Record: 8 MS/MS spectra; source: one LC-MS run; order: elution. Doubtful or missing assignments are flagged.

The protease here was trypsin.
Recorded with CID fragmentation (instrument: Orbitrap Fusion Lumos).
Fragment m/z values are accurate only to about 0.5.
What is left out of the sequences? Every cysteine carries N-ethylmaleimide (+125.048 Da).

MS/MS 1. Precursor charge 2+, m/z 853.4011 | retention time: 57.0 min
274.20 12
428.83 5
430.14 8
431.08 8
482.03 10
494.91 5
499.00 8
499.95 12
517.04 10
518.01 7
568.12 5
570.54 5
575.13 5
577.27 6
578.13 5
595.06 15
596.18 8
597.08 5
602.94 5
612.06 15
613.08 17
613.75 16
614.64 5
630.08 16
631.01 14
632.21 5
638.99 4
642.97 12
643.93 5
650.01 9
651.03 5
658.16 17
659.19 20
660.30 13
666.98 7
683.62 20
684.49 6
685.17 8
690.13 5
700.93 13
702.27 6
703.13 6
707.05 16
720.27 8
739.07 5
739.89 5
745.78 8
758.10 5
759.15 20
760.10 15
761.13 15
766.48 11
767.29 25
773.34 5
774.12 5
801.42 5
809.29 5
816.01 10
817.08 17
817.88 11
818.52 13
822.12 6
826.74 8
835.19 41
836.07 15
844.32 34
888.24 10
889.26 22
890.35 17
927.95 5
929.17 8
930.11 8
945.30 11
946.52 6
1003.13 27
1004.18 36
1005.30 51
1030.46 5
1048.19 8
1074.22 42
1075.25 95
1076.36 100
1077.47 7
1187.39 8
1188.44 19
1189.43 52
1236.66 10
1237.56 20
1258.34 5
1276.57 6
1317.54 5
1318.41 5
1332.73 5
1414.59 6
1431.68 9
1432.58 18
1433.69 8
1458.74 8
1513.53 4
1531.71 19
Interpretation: TATNEIADETCGVVR at M+2
P(correct): 0.99
Marked peaks: 274.20 y2 or b3 | 430.14 y4 | 499.00 b5-H2O | 499.95 b5-NH3 | 517.04 b5 | 612.06 b6-H2O | 613.08 b6-NH3 | 630.08 b6 | 658.16 y5 | 759.15 y6 | 766.48 y13 2+ | 816.01 b8 | 844.32 prec-NH3 2+ | 888.24 y7 | 945.30 b9 | 1003.13 y8 | 1074.22 y9 | 1187.39 y10 | 1513.53 y13-H2O | 1531.71 y13

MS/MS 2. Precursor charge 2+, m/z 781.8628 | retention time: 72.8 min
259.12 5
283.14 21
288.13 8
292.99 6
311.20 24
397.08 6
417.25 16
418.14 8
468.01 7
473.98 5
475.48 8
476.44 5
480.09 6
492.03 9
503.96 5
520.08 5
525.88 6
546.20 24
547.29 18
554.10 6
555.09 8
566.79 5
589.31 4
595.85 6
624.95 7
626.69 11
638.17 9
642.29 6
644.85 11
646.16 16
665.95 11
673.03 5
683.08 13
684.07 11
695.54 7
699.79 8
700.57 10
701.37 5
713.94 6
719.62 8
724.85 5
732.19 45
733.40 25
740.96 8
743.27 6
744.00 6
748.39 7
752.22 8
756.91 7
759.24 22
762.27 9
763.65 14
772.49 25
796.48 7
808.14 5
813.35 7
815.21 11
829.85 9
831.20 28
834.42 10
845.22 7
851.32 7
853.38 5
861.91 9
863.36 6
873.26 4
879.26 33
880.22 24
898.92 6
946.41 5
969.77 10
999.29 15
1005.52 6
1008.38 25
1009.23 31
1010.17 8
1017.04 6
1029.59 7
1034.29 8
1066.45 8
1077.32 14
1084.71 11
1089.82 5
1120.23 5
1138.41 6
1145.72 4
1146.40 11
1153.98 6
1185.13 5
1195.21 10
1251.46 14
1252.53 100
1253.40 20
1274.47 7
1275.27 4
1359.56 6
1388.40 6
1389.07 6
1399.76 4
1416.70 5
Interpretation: YFGGEEFSVEEIR at M+1
P(correct): 0.99
Marked peaks: 283.14 a2 | 288.13 y2 | 292.99 b2-H2O | 311.20 b2 | 397.08 a4 | 417.25 y3 | 546.20 y4 | 554.10 b5 | 683.08 b6 | 699.79 y12 2+ | 732.19 y6 | 772.49 prec-H2O 2+ | 879.26 y7 | 1008.38 y8 | 1251.46 y11 | 1274.47 b11

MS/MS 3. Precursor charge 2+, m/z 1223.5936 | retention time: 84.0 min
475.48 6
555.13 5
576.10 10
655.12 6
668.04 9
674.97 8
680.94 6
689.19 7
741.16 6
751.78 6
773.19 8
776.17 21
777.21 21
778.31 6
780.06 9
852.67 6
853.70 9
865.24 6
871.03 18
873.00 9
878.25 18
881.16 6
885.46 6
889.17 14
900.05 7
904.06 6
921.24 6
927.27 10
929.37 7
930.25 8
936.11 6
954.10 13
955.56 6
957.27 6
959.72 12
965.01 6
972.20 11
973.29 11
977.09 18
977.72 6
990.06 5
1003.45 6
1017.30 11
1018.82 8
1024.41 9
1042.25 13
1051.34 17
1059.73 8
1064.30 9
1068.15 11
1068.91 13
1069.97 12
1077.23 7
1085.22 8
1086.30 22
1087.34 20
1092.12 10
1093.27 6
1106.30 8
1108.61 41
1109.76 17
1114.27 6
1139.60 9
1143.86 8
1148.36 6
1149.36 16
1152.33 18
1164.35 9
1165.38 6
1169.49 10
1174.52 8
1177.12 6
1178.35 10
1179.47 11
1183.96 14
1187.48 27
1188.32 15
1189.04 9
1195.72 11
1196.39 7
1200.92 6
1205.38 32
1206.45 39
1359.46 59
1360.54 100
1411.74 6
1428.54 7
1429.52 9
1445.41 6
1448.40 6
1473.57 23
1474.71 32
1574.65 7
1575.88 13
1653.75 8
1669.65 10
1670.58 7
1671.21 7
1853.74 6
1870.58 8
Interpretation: EVVADEDLTNPN(+0.98)MQISLTEAQK
P(correct): 0.40
Next best: EVVADEDLTN(+0.98)PNMQISLTEAQK (0.25); EVVADEDLTNPNMQ(+0.98)ISLTEAQK (0.15); EVVADEDLTNPNMQISLTEAQK at M+1 (0.10)
Deamidation and a 13C precursor both add about 1 Da.
Marked peaks for the first candidate: 576.10 y5 | 680.94 y12 2+ | 689.19 y6 | 776.17 y7 | 871.03 b8 | 889.17 y8 | 954.10 b9-H2O | 972.20 b9 | 1017.30 y9 | 1024.41 y18 2+ | 1068.15 b10-H2O | 1086.30 b10 | 1148.36 y10 | 1360.54 y12 | 1429.52 b13 | 1474.71 y13 | 1853.74 b17-NH3 | 1870.58 b17

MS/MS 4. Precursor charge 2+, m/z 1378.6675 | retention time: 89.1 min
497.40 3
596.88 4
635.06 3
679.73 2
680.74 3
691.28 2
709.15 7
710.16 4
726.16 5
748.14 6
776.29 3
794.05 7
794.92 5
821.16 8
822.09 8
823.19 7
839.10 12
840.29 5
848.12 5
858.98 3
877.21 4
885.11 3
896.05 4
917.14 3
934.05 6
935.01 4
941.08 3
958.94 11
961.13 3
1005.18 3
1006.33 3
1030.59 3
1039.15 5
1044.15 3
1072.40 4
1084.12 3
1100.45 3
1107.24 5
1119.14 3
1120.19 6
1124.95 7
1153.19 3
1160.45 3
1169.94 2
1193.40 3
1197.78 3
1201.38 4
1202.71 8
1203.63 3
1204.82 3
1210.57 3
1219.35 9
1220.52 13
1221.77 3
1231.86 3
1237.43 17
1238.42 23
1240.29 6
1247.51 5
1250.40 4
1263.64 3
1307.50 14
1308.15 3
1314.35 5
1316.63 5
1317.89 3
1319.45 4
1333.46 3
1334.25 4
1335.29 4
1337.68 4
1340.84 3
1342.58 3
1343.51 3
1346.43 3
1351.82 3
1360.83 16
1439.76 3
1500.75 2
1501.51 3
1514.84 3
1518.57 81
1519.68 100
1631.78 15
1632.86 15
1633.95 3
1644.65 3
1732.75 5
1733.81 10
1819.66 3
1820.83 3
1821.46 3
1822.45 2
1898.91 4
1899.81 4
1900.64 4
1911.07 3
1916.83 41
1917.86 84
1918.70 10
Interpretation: IYGYDNLPSTLPSSQNAGELTQMQK at M+1
P(correct): 0.99
Marked peaks: 635.06 y5 | 709.15 b6-NH3 | 726.16 b6 | 748.14 y6 | 821.16 b7-H2O | 839.10 b7 | 840.29 b7 isotope | 877.21 y7 | 958.94 y18 2+ | 1107.24 b10-NH3 | 1202.71 y22-H2O 2+ | 1219.35 b11-H2O | 1220.52 b11-NH3 | 1237.43 b11 | 1247.51 y11 | 1501.51 y14-NH3 | 1518.57 y14 | 1631.78 y15 | 1632.86 y15 isotope | 1733.81 b16-NH3 | 1819.66 y17 | 1820.83 y17 isotope | 1916.83 y18

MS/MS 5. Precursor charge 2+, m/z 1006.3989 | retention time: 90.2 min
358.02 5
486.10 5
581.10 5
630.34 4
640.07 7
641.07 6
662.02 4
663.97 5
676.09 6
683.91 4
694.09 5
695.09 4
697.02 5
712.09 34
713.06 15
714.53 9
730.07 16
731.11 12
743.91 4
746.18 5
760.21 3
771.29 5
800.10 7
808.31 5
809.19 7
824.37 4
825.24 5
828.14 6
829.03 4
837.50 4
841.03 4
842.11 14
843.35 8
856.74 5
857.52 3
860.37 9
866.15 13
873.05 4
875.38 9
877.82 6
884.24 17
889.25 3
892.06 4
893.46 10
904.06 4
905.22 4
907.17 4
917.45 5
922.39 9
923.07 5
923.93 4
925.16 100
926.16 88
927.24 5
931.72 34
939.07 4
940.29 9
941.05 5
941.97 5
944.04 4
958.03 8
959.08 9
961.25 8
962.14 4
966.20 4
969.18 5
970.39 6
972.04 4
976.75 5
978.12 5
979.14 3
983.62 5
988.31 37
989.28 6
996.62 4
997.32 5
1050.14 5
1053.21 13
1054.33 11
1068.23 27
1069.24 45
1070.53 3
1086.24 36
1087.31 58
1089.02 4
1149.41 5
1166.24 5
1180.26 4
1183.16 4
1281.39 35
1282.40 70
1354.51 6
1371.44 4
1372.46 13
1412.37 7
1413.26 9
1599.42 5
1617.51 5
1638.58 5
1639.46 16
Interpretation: EDKPEMPMGAPGMGGMGGMM at M+1
P(correct): 0.99
Marked peaks: 581.10 b5-H2O | 640.07 y7 | 712.09 b6-H2O | 730.07 b6 | 771.29 y8 | 809.19 b7-H2O | 828.14 y9 | 829.03 y9 isotope | 884.24 y18 2+ | 922.39 b19-H2O 2+ | 925.16 y10 | 931.72 b19 2+ | 940.29 b8-H2O | 1053.21 y12 | 1054.33 y12 isotope | 1068.23 b10-H2O | 1069.24 b10-NH3 | 1086.24 b10 | 1281.39 y14 | 1354.51 b13-NH3 | 1371.44 b13 | 1412.37 y15 | 1599.42 b16-NH3 | 1638.58 y17

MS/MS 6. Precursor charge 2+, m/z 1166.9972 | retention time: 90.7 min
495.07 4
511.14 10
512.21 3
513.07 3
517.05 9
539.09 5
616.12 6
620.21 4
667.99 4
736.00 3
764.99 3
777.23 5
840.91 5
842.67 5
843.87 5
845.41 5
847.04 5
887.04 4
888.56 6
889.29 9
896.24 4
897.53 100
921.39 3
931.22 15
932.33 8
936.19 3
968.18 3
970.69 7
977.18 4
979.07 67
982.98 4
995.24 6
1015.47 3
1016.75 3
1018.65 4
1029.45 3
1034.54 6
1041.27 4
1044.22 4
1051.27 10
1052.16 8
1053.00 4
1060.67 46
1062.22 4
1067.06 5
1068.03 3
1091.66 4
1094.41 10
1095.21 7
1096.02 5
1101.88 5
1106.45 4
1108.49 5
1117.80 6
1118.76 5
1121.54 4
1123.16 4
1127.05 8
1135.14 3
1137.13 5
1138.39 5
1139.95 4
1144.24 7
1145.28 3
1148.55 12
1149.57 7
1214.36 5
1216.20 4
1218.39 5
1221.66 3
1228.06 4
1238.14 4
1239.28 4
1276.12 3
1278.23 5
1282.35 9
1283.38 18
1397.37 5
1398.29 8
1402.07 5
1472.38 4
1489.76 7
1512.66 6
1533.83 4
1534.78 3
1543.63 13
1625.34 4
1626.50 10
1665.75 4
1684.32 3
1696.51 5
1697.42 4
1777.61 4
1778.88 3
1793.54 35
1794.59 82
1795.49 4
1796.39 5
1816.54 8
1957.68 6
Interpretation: LVYYPANN(+0.98)DGMYSCVGCGR
P(correct): 0.75
Next best: LVYYPAN(+0.98)NDGMYSCVGCGR (0.10)
Marked peaks for the first candidate: 511.14 a4 | 517.05 y4 | 539.09 b4 | 616.12 y5 | 889.29 y15-H2O 2+ or y15-NH3 2+ | 897.53 y15 2+ | 931.22 y7 | 932.33 y7 isotope | 979.07 y16 2+ | 1051.27 b9 | 1052.16 b9 isotope | 1060.67 y17 2+ | 1094.41 y8 | 1108.49 b10 | 1282.35 y10 | 1397.37 y11 | 1472.38 b13-NH3 | 1626.50 y13 | 1777.61 y15-NH3 | 1794.59 y15 | 1795.49 y15 isotope | 1816.54 b15 | 1957.68 y16

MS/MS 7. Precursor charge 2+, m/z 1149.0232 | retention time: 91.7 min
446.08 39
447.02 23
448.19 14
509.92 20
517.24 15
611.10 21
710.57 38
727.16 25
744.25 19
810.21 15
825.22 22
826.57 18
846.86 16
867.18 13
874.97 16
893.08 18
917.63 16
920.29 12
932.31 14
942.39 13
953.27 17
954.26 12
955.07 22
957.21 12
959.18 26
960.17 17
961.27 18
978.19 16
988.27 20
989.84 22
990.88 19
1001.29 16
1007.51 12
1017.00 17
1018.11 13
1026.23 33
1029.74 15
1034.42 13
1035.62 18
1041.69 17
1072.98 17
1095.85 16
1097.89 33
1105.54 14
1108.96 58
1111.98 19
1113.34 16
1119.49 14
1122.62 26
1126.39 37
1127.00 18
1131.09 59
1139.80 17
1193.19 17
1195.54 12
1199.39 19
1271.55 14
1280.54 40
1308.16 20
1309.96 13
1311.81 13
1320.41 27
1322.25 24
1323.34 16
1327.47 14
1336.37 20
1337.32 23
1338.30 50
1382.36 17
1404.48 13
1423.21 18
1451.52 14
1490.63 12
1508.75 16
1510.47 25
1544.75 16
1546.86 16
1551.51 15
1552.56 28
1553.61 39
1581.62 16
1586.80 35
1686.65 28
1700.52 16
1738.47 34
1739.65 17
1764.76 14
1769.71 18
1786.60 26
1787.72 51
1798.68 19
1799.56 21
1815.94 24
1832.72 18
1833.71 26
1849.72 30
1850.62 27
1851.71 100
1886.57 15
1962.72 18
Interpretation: THGDVSFSQ(+0.98)GGSFYDVIYGMK at M+1
P(correct): 0.30
Next best: THGDVSFSQGGSFYDVIYGMK at M+2 (0.05)
Deamidation and a 13C precursor both add about 1 Da.
Marked peaks for the first candidate: 710.57 y6 | 744.25 b7 | 942.39 b9-H2O | 1029.74 y19 2+ | 1097.89 y20 2+ | 1139.80 prec-H2O 2+ | 1552.56 y14 | 1586.80 b15 | 1798.68 b17 | 1799.56 b17 isotope

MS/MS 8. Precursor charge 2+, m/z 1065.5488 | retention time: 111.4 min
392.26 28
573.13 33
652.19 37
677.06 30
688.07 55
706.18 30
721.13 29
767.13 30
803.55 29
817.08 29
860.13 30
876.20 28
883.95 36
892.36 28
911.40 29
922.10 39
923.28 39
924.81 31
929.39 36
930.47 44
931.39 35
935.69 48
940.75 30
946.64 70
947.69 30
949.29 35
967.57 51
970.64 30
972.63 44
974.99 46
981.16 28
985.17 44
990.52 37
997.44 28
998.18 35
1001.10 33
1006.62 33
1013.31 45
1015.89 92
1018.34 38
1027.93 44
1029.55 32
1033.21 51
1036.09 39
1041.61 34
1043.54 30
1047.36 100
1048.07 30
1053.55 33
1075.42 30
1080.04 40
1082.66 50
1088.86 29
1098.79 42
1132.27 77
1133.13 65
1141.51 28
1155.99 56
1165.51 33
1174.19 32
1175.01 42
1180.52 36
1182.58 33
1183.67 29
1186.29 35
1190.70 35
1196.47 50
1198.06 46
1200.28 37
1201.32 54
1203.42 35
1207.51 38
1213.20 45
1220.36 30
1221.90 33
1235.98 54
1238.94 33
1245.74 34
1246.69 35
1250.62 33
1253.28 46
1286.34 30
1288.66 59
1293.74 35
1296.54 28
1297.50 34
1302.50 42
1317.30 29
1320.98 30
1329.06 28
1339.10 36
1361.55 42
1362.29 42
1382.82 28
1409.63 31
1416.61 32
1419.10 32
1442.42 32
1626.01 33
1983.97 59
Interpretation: YIDLSEYITTELDAELLK at M+1
P(correct): 0.55
Marked peaks: 573.13 y5 | 688.07 y6 | 721.13 b6 | 860.13 y15-H2O 2+ | 930.47 y8 | 997.44 b8 | 1132.27 y10 | 1133.13 y10 isotope